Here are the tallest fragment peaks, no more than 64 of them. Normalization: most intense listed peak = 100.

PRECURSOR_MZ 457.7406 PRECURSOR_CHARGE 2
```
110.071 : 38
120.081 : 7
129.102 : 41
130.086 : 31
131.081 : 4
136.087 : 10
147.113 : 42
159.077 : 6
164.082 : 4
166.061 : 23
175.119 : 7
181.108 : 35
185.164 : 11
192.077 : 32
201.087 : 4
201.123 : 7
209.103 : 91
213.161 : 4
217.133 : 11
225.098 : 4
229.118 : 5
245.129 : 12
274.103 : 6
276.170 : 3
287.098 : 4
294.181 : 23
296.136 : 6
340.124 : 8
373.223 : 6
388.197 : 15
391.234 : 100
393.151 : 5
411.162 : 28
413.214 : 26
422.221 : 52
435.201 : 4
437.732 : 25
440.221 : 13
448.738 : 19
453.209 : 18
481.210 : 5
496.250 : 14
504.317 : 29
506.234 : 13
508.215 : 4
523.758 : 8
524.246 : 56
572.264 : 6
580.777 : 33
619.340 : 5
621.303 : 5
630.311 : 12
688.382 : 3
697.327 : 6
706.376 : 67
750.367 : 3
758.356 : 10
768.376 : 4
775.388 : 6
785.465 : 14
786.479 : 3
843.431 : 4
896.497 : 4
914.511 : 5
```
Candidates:
1) AHSDIPFK (99%)
PTMs: none
Formula: C42H63N11O12
Matched intensity: 73%
Bond coverage: 7 of 7
Organism: Akkermansia muciniphila
Precursor neutral mass: 913.467 Da
Order not shown by the fragments: none
Fragment annotation: 110.071 imm H | 120.081 imm F | 129.102 y1-H2O | 130.086 y1-NH3 | 147.113 y1 | 181.108 a2 | 201.123 int. DI-CO | 209.103 b2 | 217.133 int. PF-CO | 225.098 int. HS | 229.118 int. DI | 245.129 int. PF | 276.170 y2-H2O | 294.181 y2 | 296.136 b3 | 340.124 int. HSD | 373.223 y3-H2O | 391.234 y3 | 393.151 b4-H2O | 411.162 b4 | 413.214 y7-H2O^2+ | 422.221 y7^2+ | 448.738 precursor-H2O^2+ | 453.209 int. HSDI | 496.250 a5 | 504.317 y4 | 506.234 b5-H2O | 524.246 b5 | 619.340 y5 | 621.303 b6 | 706.376 y6 | 843.431 y7

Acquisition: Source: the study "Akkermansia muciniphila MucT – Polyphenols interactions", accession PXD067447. Taxon: Akkermansia muciniphila ATCC BAA-835. Recorded for this sample: strain: MucT (ATCC BAA-835); material: cells; medium: basal medium; treatment: vehicle control; time: 21 h. Digestion of the proteins employed trypsin. The instrument in this experiment was Orbitrap Exploris 480; ions were fragmented by HCD.